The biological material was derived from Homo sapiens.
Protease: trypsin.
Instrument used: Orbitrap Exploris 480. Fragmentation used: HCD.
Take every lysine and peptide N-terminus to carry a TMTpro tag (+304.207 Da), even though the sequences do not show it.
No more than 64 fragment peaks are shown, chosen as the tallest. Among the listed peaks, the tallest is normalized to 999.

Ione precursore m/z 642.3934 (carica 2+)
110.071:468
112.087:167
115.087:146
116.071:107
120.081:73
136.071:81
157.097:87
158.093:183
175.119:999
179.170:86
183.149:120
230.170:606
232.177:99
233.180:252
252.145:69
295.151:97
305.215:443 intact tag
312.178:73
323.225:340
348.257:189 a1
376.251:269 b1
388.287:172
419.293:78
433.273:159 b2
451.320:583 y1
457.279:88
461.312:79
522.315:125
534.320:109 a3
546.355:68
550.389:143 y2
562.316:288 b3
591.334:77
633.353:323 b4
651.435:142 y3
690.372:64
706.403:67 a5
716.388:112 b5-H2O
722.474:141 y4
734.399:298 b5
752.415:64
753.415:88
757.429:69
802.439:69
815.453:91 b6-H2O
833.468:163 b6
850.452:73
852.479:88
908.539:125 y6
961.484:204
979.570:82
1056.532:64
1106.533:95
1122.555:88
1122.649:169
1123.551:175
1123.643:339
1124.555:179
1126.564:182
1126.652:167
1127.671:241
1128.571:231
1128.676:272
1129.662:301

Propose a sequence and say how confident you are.
AGEATVK
Probability: 0.99

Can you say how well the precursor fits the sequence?
The m/z should be 642.3944 in theory, so the error is -1.5 ppm.

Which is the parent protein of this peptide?
Large ribosomal subunit protein bL9m (MRPL9, Q9BYD2), residues 159 to 165.

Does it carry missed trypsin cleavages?
No, none.